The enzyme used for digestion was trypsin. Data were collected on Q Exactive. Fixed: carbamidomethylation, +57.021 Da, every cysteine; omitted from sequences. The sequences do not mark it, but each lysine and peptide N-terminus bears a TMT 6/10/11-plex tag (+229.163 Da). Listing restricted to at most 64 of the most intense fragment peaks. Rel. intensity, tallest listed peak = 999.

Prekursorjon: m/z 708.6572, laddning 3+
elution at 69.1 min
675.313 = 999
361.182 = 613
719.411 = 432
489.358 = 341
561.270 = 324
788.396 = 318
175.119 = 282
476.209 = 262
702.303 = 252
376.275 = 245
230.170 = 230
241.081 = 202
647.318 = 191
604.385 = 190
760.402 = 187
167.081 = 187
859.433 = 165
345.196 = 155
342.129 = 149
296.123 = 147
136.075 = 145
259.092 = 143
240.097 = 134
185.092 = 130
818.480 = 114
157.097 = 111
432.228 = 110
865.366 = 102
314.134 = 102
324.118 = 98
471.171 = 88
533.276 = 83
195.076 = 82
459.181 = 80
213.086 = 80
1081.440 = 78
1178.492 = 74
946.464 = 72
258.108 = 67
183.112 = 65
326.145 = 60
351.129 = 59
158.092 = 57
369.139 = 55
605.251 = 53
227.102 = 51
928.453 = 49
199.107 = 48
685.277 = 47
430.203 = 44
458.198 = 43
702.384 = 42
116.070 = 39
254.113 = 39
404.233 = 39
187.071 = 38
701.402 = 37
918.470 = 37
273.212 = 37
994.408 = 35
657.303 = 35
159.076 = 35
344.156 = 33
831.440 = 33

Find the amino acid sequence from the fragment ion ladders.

A precursor at m/z 708.6572 with charge 3+ means a neutral mass of 2122.950 Da.

y series (read from the C-terminus; start 19.018, water plus a proton):
y1 175.119: +156.101 = R
y(n) 361.182: +186.063 = possibly W, or A + D, or E + G
y(n) 476.209: +115.027 = a gap consistent with D
y(n) 605.251: +129.042 = E
y(n) 702.303: +97.052 = P
y(n) 865.366: +163.063 = Y
y(n) 994.408: +129.042 = E
y(n) 1081.440: +87.032 = S
y(n) 1178.492: +97.052 = P
End of the y ladder to MH+: 945.47 = a gap, left open

b ions in order from the N-terminus, measured from a proton (1.007):
b1 345.196: +344.189 = D with the terminal +229.16
b2 432.228: +87.032 = S
b3 561.270: +129.042 = E
b4 675.313: +114.043 = N
b5 788.396: +113.083 = L/I
b6 859.433: +71.037 = A
b7 946.464: +87.031 = S

Partial sequence: DSENLASPSEYPE<115.027><186.063>R. Leu and Ile weigh the same, so both are written L.

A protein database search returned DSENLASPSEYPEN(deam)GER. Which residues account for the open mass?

N(deam) weighs 115.027, for the gap of 115.027.
GE weighs 186.064, for the gap of 186.063.
The peptide's calculated mass is 2122.949 Da.

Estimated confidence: very strong, 99%
Fragment matches: y1 (175.119), y3 (361.182), y4 (476.209), y5 (605.251), y6 (702.303), y7 (865.366), y8 (994.408), y9 (1081.440), y10 (1178.492), b1 (345.196), b2 (432.228), b3 (561.270), b4 (675.313), b5 (788.396), b6 (859.433), b7 (946.464), y1-NH3 (158.092), y3-NH3 (344.156), y4-H2O (458.198), y4-NH3 (459.181), y6-NH3 (685.277), b4-H2O (657.303), b7-H2O (928.453), a2 (404.233), a3 (533.276), a4 (647.318), a5 (760.402), a6 (831.440), a7 (918.470), int. SP-CO (157.097), int. AS (159.076), int. SP-H2O (167.081), int. SP (185.092), int. GE (187.071), int. PE-CO (199.107), int. PE (227.102), int. PSE-H2O (296.123), int. PSE (314.134), int. PEN(deam)-H2O (324.118), int. PEN(deam) (342.129), Y immonium (136.075), whole tag (230.170)